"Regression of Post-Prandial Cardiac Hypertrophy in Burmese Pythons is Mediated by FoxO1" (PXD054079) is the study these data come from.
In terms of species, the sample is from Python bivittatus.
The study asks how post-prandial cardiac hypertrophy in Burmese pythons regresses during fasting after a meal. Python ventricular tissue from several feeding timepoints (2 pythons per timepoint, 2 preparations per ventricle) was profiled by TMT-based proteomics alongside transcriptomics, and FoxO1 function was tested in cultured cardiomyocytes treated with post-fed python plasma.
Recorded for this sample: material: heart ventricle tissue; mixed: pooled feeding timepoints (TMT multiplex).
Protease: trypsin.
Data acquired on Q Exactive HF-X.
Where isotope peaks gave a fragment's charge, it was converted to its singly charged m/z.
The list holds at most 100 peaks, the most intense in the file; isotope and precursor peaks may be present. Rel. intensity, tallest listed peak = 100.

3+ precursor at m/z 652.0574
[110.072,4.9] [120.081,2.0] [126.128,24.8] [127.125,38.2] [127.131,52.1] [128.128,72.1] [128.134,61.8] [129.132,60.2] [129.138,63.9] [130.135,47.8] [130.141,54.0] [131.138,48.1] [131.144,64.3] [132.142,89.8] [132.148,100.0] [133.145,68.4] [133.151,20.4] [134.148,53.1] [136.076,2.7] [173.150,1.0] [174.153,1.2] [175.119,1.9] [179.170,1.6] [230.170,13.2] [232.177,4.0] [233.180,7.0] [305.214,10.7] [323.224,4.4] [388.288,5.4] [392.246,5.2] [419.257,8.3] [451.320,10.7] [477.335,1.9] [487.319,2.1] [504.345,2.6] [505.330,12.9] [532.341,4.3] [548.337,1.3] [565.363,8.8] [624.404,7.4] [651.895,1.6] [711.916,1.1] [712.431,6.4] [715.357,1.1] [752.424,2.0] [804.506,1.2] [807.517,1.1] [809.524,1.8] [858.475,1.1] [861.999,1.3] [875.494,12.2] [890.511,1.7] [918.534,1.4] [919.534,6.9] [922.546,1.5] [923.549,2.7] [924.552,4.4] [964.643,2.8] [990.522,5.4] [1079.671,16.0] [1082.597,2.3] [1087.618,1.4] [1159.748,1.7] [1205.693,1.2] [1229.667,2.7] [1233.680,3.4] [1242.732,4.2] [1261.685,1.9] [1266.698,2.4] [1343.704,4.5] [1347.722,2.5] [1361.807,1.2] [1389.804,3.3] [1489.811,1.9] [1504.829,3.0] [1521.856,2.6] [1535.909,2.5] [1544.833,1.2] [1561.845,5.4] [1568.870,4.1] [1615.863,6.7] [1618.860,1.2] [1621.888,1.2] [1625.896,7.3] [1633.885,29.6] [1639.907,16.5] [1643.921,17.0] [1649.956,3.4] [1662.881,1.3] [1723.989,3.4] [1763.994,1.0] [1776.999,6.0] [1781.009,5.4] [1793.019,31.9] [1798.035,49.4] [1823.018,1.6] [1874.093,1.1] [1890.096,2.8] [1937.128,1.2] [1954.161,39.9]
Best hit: (tmtpro)-NIK(tmtpro)DYFNK(tmtpro), very high, 99%
Molecular formula: C72[13C]21H147N15[15N]6O23; Matched intensity: 76%; Bonds covered: 7 of 7; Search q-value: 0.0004; From protein: LOW QUALITY PROTEIN: coiled-coil domain-containing protein 141 (CCDC141, A0A9F2N2T5); Protein positions: 268-275; Taxon: Python bivittatus
Ion assignments:
451.320	y1
565.363	y2
712.431	y3
875.494	y4
990.522	y5
711.916	y6^2
1535.909	y7
419.257	b1
532.341	b2
964.643	b3
1079.671	b4
1242.732	b5
1389.804	b6
752.424	b7^2
548.337	y2-NH3
858.475	y4-NH3
504.345	a2
1361.807	a6
1954.161	prec
120.081	Imm-F
136.076	Imm-Y
305.214	tag ion
126.128	tag reporter
127.125	tag reporter
127.131	tag reporter
128.128	tag reporter
128.134	tag reporter
129.132	tag reporter
129.138	tag reporter
130.135	tag reporter
130.141	tag reporter
131.138	tag reporter
131.144	tag reporter
132.142	tag reporter
132.148	tag reporter
133.145	tag reporter
133.151	tag reporter
134.148	tag reporter